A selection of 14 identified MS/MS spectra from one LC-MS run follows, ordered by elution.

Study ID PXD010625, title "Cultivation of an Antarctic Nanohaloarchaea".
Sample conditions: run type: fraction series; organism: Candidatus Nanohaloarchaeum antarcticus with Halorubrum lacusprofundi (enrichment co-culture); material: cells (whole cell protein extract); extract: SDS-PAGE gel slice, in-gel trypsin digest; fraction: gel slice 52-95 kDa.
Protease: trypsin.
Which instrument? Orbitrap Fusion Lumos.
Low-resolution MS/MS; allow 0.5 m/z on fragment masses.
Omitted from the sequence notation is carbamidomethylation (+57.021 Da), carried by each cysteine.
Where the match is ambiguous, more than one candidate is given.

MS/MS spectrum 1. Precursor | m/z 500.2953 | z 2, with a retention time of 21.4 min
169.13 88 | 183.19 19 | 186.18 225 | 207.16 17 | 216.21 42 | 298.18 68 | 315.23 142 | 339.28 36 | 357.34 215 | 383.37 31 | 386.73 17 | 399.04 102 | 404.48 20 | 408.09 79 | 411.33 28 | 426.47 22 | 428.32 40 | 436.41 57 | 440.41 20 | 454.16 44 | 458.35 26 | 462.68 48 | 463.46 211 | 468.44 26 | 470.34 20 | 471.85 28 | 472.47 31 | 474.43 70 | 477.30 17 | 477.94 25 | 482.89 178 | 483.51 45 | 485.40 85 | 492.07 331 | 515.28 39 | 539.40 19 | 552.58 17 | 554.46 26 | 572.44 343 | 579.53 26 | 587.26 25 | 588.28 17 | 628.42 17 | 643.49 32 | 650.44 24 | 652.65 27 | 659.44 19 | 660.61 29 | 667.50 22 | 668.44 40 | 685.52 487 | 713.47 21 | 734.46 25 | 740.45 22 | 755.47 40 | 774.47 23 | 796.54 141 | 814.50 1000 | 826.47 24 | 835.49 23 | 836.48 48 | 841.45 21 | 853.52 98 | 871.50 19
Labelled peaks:
* 357.34 = y3 +PIK
* 485.40 = y4 +K
* 572.44 = y5 +S
* 685.52 = y6 +L
* 814.50 = y7 +E
* 471.85 = y8^2 +Q
* 186.18 = b2 +GQ
* 315.23 = b3 +E
* 428.32 = b4 +L
* 515.28 = b5 +S
* 643.49 = b6 +K
* 740.45 = b7 +P
* 853.52 = b8 +I
* 339.28 = y3-H2O
* 468.44 = y4-NH3
* 554.46 = y5-H2O
* 667.50 = y6-H2O
* 796.54 = y7-H2O
* 399.04 = y7-H2O^2
* 169.13 = b2-NH3
* 298.18 = b3-NH3
* 411.33 = b4-NH3
* 835.49 = b8-H2O
* 836.48 = b8-NH3
Assignment: GQELSKPIK
Confidence in the match: confident, 99%
Precursor mass error: +0.0 ppm; Order not shown by the fragments: none

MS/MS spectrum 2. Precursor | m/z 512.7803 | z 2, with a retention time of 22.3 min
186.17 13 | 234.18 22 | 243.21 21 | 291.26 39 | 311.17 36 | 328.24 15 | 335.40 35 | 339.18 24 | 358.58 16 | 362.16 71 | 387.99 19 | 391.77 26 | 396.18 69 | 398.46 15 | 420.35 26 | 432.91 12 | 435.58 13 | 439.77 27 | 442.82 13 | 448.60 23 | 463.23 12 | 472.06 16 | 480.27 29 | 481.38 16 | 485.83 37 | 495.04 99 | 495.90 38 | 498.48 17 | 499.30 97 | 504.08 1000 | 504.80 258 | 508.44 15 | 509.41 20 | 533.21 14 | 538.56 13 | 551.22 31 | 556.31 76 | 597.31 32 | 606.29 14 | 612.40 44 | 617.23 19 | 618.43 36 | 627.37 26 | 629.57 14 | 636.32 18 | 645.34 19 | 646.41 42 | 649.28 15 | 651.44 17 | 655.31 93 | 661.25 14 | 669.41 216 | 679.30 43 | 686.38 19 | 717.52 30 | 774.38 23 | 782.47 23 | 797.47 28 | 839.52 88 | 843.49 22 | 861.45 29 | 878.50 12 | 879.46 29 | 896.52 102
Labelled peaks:
* 234.18 = y2 +SK
* 291.26 = y3 +G
* 362.16 = y4 +A
* 499.30 = y5 +H
* 612.40 = y6 +L
* 669.41 = y7 +G
* 335.40 = y7^2
* 782.47 = y8 +L
* 391.77 = y8^2
* 839.52 = y9 +G
* 420.35 = y9^2
* 896.52 = y10 +G
* 243.21 = b3 +QGG
* 879.46 = y10-NH3
* 339.18 = b4-NH3
* 396.18 = b5-NH3
* 646.41 = b7-NH3
* 774.38 = b9-NH3
* 861.45 = b10-NH3
* 504.08 = precursor-H2O^2
Assignment: QGGLGLHAGSK
Confidence in the match: confident, 99%
Precursor mass error: -0.1 ppm; Order not shown by the fragments: S10-K11

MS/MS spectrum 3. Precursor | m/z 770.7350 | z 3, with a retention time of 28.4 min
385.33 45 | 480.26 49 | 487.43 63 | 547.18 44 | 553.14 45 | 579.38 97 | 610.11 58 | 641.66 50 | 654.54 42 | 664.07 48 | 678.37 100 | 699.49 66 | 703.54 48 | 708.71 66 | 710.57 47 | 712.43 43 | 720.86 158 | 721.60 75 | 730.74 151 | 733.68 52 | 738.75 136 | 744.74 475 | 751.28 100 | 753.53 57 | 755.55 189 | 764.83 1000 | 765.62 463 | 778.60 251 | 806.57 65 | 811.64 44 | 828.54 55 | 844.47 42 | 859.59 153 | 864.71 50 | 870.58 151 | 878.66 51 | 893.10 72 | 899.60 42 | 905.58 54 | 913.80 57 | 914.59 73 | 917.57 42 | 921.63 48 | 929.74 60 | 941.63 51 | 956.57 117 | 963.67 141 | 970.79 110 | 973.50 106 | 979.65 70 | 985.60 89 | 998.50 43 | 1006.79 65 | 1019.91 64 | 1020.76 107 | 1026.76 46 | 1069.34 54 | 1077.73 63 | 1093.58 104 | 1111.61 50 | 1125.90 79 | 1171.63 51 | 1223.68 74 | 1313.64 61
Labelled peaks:
* 755.55 = y7
* 870.58 = y8 +D
* 985.60 = y9 +D
* 963.67 = y18^2
* 1077.73 = y20^2 +LD
* 385.33 = b3 +RLD
* 720.86 = b13^2
* 778.60 = b14^2 +D
* 878.66 = b16^2 +TV
* 970.79 = b18^2 +AL
* 764.83 = precursor-H2O^3
Assignment: RLDREGIAYGGHDDTVALVPR
Confidence in the match: confident, 99%
Precursor mass error: -1.9 ppm; Order not shown by the fragments: L2-D3, R4-H12, T15-V16, A17-L18, V19-R21

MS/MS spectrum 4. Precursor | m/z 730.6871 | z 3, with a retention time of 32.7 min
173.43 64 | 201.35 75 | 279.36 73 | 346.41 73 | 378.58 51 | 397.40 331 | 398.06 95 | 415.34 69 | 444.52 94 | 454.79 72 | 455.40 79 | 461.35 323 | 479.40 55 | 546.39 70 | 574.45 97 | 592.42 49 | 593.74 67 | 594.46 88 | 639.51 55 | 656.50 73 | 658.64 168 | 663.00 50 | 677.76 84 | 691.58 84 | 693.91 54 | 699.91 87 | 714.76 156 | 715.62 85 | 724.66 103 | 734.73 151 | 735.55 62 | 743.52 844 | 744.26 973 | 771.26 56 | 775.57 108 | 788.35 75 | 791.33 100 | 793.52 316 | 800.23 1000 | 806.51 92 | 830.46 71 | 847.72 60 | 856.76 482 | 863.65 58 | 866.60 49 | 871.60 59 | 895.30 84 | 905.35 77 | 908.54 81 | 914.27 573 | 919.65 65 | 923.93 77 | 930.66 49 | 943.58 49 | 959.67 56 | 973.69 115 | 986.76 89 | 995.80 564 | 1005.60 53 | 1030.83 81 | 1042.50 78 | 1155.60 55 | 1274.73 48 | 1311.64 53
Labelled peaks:
* 444.52 = y3 +LRR
* 656.50 = y5 +PD
* 793.52 = y6 +H
* 397.40 = y6^2
* 908.54 = y7 +D
* 454.79 = y7^2
* 593.74 = y9^2 +YD
* 658.64 = y10^2 +E
* 714.76 = y11^2 +I
* 743.52 = y12^2 +G
* 800.23 = y13^2 +I
* 856.76 = y14^2 +L
* 914.27 = y15^2 +D
* 995.80 = y16^2 +Y
* 1030.83 = y17^2 +A
* 592.42 = b5
* 930.66 = b16^2
* 775.57 = y6-H2O
* 1005.60 = y8-H2O
* 986.76 = y16-H2O^2
* 574.45 = b5-H2O
* 744.26 = b7-H2O
* 734.73 = y12-H2O^2 or y12-NH3^2
* 791.33 = y13-H2O^2 or y13-NH3^2
* 724.66 = precursor-H2O^3
Assignment: EAYDLIGIEYDDHPDLRR
Confidence in the match: confident, 99%
Precursor mass error: +0.3 ppm; Order not shown by the fragments: Y10-D11, P14-D15

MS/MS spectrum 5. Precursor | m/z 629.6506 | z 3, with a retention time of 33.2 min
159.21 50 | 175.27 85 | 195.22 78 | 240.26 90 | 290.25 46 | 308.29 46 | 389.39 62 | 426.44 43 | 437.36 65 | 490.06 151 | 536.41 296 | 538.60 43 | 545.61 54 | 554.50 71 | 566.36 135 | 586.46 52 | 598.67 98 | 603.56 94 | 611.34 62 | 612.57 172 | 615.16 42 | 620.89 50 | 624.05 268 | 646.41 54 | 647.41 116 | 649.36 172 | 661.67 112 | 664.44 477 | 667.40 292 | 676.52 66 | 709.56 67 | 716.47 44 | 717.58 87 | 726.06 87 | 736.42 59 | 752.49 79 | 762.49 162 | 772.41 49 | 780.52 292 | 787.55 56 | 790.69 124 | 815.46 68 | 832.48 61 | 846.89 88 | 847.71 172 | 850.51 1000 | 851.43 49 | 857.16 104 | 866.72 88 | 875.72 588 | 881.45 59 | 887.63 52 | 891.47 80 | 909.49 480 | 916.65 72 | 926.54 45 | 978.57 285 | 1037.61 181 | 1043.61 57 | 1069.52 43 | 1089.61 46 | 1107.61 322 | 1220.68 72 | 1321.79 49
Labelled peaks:
* 175.27 = y1 +R
* 389.39 = y3 +VD
* 536.41 = y4 +F
* 664.44 = y5 +Q
* 850.51 = y6 +W
* 978.57 = y7 +K
* 490.06 = y7^2
* 1107.61 = y8 +E
* 554.50 = y8^2
* 1220.68 = y9 +I
* 1321.79 = y10 +T
* 661.67 = y10^2
* 726.06 = y11^2 +E
* 846.89 = y13^2 +LE
* 875.72 = y14^2 +G
* 195.22 = b2 +HG
* 308.29 = b3 +L
* 437.36 = b4 +E
* 566.36 = b5 +E
* 667.40 = b6 +T
* 780.52 = b7 +I
* 909.49 = b8 +E
* 1037.61 = b9 +K
* 612.57 = b10^2 +W
* 676.52 = b11^2 +Q
* 857.16 = b14^2 +FVD
* 646.41 = y5-H2O
* 647.41 = y5-NH3
* 832.48 = y6-H2O
* 1089.61 = y8-H2O
* 866.72 = y14-H2O^2
* 649.36 = b6-H2O
* 762.49 = b7-H2O
* 891.47 = b8-H2O
* 603.56 = b10-H2O^2
* 790.69 = y12^2 or b13-H2O^2
* 624.05 = precursor-H2O^3
* 159.21 = imm W
* 851.43 = y6+i
Assignment: HGLEETIEKWQFVDR
Confidence in the match: confident, 99%
Precursor mass error: -1.2 ppm; Order not shown by the fragments: V13-D14

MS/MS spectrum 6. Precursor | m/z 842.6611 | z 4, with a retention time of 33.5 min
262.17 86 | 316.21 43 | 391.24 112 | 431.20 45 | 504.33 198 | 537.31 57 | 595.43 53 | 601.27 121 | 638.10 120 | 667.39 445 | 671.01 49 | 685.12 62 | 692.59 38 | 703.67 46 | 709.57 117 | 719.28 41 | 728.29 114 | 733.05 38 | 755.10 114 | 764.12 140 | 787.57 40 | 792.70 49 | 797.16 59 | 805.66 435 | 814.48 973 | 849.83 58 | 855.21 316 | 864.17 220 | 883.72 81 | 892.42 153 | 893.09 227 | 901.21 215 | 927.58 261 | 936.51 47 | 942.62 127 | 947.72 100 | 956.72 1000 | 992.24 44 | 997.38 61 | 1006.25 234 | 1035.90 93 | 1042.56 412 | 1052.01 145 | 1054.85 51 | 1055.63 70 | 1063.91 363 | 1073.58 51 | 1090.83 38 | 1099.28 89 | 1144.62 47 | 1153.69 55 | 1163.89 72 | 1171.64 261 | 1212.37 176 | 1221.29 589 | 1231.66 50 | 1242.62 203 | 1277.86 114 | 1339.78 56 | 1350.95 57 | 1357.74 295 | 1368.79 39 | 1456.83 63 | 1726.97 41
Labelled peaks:
* 262.17 = y2 +SR
* 391.24 = y3 +E
* 504.33 = y4 +L
* 667.39 = y5 +Y
* 814.48 = y6 +F
* 927.58 = y7 +L
* 1042.56 = y8 +D
* 1171.64 = y9 +E
* 1242.62 = y10 +A
* 1357.74 = y11 +D
* 1456.83 = y12 +V
* 1073.58 = b9
* 537.31 = b9^2
* 1144.62 = b10 +A
* 1231.66 = b11 +S
* 1368.79 = b12 +H
* 685.12 = b12^2
* 764.12 = b14^2 +SA
* 1726.97 = b16 +TV
* 864.17 = b16^2
* 892.42 = b17^2 +G
* 956.72 = b18^2 +Q
* 638.10 = b18^3
* 1006.25 = b19^2 +V
* 1063.91 = b20^2 +D
* 709.57 = b20^3
* 1099.28 = b21^2 +A
* 1163.89 = b22^2 +E
* 1221.29 = b23^2 +D
* 1277.86 = b24^2 +L
* 901.21 = b25^3 +F
* 1153.69 = y9-H2O
* 1339.78 = y11-H2O
* 1055.63 = b9-H2O
* 755.10 = b14-H2O^2
* 805.66 = b15-H2O^2
* 855.21 = b16-H2O^2
* 883.72 = b17-H2O^2
* 947.72 = b18-H2O^2
* 728.29 = b13^2 or b6
* 1212.37 = b23-H2O^2 or y22^2
Assignment: LIIHNHDTEASHSATVGQVDAEDLFYLESR
Confidence in the match: confident, 99%
Precursor mass error: +1.1 ppm; Order not shown by the fragments: L1-E9, S13-A14, T15-V16, S29-R30

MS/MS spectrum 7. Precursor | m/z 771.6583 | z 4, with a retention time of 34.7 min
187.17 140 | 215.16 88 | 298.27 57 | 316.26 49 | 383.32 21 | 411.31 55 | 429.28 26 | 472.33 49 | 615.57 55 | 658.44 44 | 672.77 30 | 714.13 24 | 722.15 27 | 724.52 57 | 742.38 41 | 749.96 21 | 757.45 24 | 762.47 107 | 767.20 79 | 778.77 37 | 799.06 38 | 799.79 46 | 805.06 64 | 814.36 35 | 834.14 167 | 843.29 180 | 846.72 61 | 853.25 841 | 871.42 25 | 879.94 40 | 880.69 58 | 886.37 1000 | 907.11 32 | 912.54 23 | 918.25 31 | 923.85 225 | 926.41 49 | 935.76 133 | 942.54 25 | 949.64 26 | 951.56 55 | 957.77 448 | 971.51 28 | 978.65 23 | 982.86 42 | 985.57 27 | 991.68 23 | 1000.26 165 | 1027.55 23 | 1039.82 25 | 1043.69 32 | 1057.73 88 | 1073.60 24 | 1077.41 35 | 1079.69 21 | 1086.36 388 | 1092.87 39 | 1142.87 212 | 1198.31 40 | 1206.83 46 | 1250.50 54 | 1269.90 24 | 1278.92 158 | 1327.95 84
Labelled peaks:
* 472.33 = y4
* 658.44 = y6 +AD
* 1073.60 = y10
* 814.36 = y15^2
* 843.29 = y16^2 +G
* 907.11 = y17^2 +K
* 935.76 = y18^2 +G
* 1000.26 = y19^2 +E
* 1057.73 = y20^2 +D
* 1086.36 = y21^2 +G
* 1142.87 = y22^2 +L
* 762.47 = y22^3
* 1206.83 = y23^2 +Q
* 1278.92 = y25^2 +GS
* 853.25 = y25^3
* 1327.95 = y26^2 +V
* 923.85 = y27^3 +I
* 215.16 = b2 +TL
* 316.26 = b3 +T
* 429.28 = b4 +I
* 298.27 = b3-H2O
* 411.31 = b4-H2O
* 187.17 = a2 or y3^2
* 834.14 = y16-H2O^2 or y24^3
Assignment: TLTIVGSQLGDEGKGALVDRWGGDADVVVR
Confidence in the match: confident, 99%
Precursor mass error: -0.2 ppm; Order not shown by the fragments: T1-L2, G6-S7, A16-R20, W21-D24, A25-D26, V27-R30

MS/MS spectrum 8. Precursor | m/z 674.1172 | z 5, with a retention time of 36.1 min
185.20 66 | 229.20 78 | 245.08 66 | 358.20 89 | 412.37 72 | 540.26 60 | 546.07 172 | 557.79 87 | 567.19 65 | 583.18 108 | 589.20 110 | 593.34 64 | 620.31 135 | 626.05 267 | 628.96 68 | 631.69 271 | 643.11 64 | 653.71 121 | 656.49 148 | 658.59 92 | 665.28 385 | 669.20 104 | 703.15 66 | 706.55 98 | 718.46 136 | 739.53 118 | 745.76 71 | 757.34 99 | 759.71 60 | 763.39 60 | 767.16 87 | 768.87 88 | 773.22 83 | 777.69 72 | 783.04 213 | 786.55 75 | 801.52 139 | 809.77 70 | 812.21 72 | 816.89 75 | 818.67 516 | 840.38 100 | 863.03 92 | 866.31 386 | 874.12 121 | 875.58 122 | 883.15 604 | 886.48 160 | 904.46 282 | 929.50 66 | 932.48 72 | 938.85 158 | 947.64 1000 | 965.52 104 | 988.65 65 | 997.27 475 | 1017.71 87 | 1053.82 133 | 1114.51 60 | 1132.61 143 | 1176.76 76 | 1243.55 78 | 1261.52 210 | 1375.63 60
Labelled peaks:
* 412.37 = y3 +HQK
* 718.46 = y12^2
* 783.04 = y13^2 +E
* 818.67 = y14^2 +A
* 546.07 = y14^3
* 883.15 = y15^2 +E
* 589.20 = y15^3
* 947.64 = y16^2 +E
* 997.27 = y17^2 +V
* 665.28 = y17^3
* 1053.82 = y18^2 +L
* 904.46 = b8
* 1017.71 = b9 +L
* 1132.61 = b10 +D
* 1261.52 = b11 +E
* 631.69 = b11^2
* 866.31 = b15^2
* 874.12 = y15-H2O^2
* 757.34 = b7-H2O
* 886.48 = b8-H2O
* 1114.51 = b10-H2O
* 1243.55 = b11-H2O
Assignment: EKVDDTSELDELVEEAEEVRSEASQHHQK
Confidence in the match: fairly confident, 90%
Precursor mass error: +0.0 ppm; Order not shown by the fragments: E1-E8, E18-H26, H27-K29

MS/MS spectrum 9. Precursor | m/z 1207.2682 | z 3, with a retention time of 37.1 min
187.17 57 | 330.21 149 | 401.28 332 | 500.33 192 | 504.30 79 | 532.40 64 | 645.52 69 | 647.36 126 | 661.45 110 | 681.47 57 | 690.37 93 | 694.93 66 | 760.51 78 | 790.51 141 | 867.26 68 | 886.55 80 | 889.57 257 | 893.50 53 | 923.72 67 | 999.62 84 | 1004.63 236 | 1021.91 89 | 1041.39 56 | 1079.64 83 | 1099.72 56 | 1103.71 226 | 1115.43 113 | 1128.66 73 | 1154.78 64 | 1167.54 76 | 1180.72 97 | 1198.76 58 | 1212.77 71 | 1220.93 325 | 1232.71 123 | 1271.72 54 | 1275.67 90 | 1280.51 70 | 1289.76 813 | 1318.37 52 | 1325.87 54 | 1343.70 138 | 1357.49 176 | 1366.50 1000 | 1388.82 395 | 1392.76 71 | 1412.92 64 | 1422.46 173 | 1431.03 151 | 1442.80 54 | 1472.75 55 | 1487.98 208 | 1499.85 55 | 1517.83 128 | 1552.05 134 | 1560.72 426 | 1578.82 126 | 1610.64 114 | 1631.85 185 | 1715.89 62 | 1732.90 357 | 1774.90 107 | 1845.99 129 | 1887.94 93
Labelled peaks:
* 532.40 = y4
* 661.45 = y5 +E
* 790.51 = y6 +E
* 889.57 = y7 +V
* 1004.63 = y8 +D
* 1103.71 = y9 +V
* 1232.71 = y10 +E
* 1289.76 = y11 +G
* 645.52 = y11^2
* 1388.82 = y12 +V
* 694.93 = y12^2
* 1517.83 = y13 +E
* 1631.85 = y14 +N
* 1732.90 = y15 +T
* 867.26 = y15^2
* 1845.99 = y16 +I
* 923.72 = y16^2
* 1021.91 = y18^2 +PV
* 681.47 = y18^3
* 1220.93 = y21^2 +PDW
* 1431.03 = y25^2
* 1560.72 = y27^2 +FL
* 1610.64 = y28^2 +V
* 330.21 = b3 +DVD
* 401.28 = b4 +A
* 500.33 = b5 +V
* 647.36 = b6 +F
* 760.51 = b7 +L
* 1180.72 = b11
* 1392.76 = b13 +PD
* 1578.82 = b14 +W
* 1774.90 = b16 +PV
* 1887.94 = b17 +I
* 1271.72 = y11-H2O
* 1499.85 = y13-H2O
* 1715.89 = y15-NH3
* 1552.05 = y27-H2O^2
* 187.17 = a2
* 1357.49 = y24-H2O^2 or b25-H2O^2
* 1366.50 = y24^2 or b25^2
Assignment: DVDAVFLEPGHPDWPVITNEVGEVDVEETKKR
Confidence in the match: confident, 99%
Precursor mass error: -0.4 ppm; Order not shown by the fragments: D1-D3, E8-H11, P12-D13, P15-V16, T29-R32

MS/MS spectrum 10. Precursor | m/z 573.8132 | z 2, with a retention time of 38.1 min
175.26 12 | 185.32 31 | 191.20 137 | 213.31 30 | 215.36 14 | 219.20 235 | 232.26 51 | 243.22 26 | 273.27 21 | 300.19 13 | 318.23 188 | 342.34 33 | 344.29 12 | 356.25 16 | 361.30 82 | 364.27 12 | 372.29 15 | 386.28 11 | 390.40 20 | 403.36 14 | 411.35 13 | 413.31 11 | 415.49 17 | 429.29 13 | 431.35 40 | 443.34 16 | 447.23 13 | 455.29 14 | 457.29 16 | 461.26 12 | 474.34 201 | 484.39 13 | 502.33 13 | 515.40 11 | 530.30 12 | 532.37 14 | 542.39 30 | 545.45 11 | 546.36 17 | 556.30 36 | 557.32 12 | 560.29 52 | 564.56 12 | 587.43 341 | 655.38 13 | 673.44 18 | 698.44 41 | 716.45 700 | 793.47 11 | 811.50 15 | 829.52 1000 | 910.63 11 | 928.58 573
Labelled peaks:
* 232.26 = y2 +GR
* 361.30 = y3 +E
* 474.34 = y4 +L
* 587.43 = y5 +I
* 716.45 = y6 +E
* 829.52 = y7 +L
* 928.58 = y8 +V
* 219.20 = b2 +SM
* 318.23 = b3 +V
* 431.35 = b4 +L
* 560.29 = b5 +E
* 698.44 = y6-H2O
* 542.39 = b5-H2O
* 191.20 = a2
Assignment: SMVLEILEGR
Confidence in the match: confident, 99%
Precursor mass error: +0.4 ppm; Order not shown by the fragments: S1-M2, G9-R10

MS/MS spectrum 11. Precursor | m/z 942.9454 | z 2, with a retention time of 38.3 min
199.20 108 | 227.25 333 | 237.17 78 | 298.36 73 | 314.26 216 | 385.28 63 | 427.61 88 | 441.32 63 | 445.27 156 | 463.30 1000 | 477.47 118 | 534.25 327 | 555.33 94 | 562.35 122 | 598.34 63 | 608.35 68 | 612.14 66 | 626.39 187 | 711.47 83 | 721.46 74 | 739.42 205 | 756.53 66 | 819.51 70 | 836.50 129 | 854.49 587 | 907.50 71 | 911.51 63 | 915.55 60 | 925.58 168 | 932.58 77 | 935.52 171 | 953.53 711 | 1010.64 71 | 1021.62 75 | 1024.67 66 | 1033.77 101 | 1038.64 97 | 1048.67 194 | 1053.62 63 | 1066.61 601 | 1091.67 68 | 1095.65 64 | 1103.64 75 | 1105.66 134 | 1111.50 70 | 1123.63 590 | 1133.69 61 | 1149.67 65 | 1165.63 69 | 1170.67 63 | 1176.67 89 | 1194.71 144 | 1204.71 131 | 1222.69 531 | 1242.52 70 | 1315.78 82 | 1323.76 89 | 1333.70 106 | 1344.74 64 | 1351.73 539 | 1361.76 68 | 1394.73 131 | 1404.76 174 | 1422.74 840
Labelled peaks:
* 237.17 = y2 +SM
* 463.30 = y4 +PE
* 534.25 = y5 +A
* 819.51 = y8 +GVE
* 932.58 = y9 +L
* 441.32 = b4
* 555.33 = b5 +N
* 626.39 = b6 +A
* 739.42 = b7 +L
* 854.49 = b8 +D
* 953.53 = b9 +V
* 477.47 = b9^2
* 1066.61 = b10 +L
* 1123.63 = b11 +G
* 562.35 = b11^2
* 1222.69 = b12 +V
* 1351.73 = b13 +E
* 1422.74 = b14 +A
* 445.27 = y4-H2O
* 608.35 = b6-H2O
* 721.46 = b7-H2O
* 836.50 = b8-H2O
* 935.52 = b9-H2O
* 1048.67 = b10-H2O
* 1105.66 = b11-H2O
* 1204.71 = b12-H2O
* 1333.70 = b13-H2O
* 1404.76 = b14-H2O
* 598.34 = a6
* 711.47 = a7
* 1038.64 = a10
* 1095.65 = a11
* 1194.71 = a12
* 1323.76 = a13
* 1394.73 = a14
Assignment: HTMANALDVLGVEAPESM
Confidence in the match: confident, 99%
Precursor mass error: +0.3 ppm; Order not shown by the fragments: H1-A4, P15-E16, S17-M18

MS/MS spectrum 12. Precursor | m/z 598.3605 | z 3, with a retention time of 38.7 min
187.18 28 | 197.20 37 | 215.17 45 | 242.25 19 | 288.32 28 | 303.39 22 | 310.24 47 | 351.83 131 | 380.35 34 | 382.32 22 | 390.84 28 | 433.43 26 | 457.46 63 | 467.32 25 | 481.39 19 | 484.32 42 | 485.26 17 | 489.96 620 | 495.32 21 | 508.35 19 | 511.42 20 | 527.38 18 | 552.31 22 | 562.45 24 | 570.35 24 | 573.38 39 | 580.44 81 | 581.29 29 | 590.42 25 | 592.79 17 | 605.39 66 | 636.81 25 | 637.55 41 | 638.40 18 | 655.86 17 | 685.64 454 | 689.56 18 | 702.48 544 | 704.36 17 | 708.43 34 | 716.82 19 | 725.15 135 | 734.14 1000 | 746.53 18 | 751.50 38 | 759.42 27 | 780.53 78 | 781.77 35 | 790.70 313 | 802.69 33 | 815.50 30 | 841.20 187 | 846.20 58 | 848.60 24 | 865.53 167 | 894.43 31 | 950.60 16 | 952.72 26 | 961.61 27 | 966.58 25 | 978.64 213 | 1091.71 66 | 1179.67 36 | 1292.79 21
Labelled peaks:
* 508.35 = y4
* 605.39 = y5 +P
* 303.39 = y5^2
* 702.48 = y6 +P
* 351.83 = y6^2
* 815.50 = y7 +I
* 242.25 = b2 +KL
* 484.32 = b4 +LE
* 751.50 = b7 +PGI
* 865.53 = b8 +N
* 433.43 = b8^2
* 978.64 = b9 +L
* 489.96 = b9^2
* 1091.71 = b10 +I
* 1292.79 = y12-NH3
* 467.32 = b4-NH3
* 961.61 = b9-NH3
* 485.26 = b4+i
Assignment: KLLEPGINLIPPFVSR
Confidence in the match: confident, 99%
Precursor mass error: -0.8 ppm; Order not shown by the fragments: K1-L2, L3-E4, P5-I7, F13-R16

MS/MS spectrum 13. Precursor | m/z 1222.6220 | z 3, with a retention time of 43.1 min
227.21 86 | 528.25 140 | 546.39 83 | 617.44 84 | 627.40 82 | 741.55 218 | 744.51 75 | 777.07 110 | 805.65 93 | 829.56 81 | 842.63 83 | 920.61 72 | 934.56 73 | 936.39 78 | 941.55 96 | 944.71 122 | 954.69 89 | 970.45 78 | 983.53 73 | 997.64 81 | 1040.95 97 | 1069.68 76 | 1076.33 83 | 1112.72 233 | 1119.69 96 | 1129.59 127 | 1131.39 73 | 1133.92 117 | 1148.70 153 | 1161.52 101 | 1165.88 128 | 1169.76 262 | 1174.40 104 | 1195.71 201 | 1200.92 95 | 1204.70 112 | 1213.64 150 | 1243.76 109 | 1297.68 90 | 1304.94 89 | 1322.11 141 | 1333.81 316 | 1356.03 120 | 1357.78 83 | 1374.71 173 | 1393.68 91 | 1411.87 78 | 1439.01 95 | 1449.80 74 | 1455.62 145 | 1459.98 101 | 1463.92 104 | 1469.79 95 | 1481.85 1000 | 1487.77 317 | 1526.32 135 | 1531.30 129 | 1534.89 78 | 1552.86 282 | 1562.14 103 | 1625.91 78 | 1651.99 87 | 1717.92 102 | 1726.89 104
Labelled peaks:
* 546.39 = y5
* 617.44 = y6 +A
* 829.56 = y8 +VI
* 1112.72 = y11 +PGE
* 1169.76 = y12 +G
* 1297.68 = y13 +Q
* 1481.85 = y15 +PS
* 741.55 = y15^2
* 1552.86 = y16 +A
* 777.07 = y16^2
* 1651.99 = y17 +V
* 1726.89 = y35^2
* 1243.76 = b13
* 1374.71 = b14 +M
* 1487.77 = b15 +L
* 744.51 = b15^2
* 842.63 = b17^2 +PV
* 941.55 = y9-NH3
* 997.64 = y10-H2O
* 1463.92 = y15-H2O
* 1534.89 = y16-H2O
* 1717.92 = y35-H2O^2
* 1469.79 = b15-H2O
* 934.56 = b19-H2O^2
* 1459.98 = b30-H2O^2
Assignment: VNGLAVMGEDSGIMLPVMAEVAPSQGPGEVIATGQLK
Confidence in the match: fairly confident, 90%
Precursor mass error: -2.0 ppm; Order not shown by the fragments: V1-N2, G3-I13, P16-V17, M18-E20, P23-S24, P27-E29, V30-I31, T33-K37

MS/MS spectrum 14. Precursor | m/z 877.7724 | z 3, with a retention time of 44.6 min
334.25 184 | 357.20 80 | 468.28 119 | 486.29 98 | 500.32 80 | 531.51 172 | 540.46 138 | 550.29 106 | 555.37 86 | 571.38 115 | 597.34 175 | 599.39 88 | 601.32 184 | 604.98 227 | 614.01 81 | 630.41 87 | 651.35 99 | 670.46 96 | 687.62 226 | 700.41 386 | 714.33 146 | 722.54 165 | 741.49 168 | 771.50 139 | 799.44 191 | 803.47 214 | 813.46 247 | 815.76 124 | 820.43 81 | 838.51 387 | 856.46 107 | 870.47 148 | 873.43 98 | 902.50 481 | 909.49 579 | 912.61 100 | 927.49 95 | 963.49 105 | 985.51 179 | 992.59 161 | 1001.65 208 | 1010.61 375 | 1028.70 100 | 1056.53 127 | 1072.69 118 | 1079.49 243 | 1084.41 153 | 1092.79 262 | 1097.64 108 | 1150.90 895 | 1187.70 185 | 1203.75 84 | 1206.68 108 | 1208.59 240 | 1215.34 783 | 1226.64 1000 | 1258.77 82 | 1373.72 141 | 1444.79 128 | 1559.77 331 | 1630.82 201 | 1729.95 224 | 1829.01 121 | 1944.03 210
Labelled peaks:
* 803.47 = y7
* 902.50 = y8 +V
* 1001.65 = y9 +V
* 1072.69 = y10 +A
* 1187.70 = y11 +D
* 1258.77 = y12 +A
* 741.49 = y21^3
* 468.28 = b5
* 597.34 = b6 +E
* 838.51 = b8 +KL
* 909.49 = b9 +A
* 1010.61 = b10 +T
* 1097.64 = b11 +S
* 1226.64 = b12 +E
* 614.01 = b12^2
* 1373.72 = b13 +F
* 687.62 = b13^2
* 1444.79 = b14 +A
* 1559.77 = b15 +D
* 1630.82 = b16 +A
* 815.76 = b16^2
* 1729.95 = b17 +V
* 1829.01 = b18 +V
* 1944.03 = b19 +D
* 1150.90 = b22^2 +KID
* 1215.34 = b23^2 +E
* 670.46 = y6-H2O
* 820.43 = b8-H2O
* 992.59 = b10-H2O
* 604.98 = b12-H2O^2
* 771.50 = b15-H2O^2
* 856.46 = b17-H2O^2
* 963.49 = b19-H2O^2
Assignment: [Gln->pyro-Glu]-QIEGGEKLATSEFADAVVDKIDELA
Confidence in the match: confident, 99%
Precursor mass error: -0.4 ppm; Order not shown by the fragments: Q1-G4, K7-L8, K20-D22, L24-A25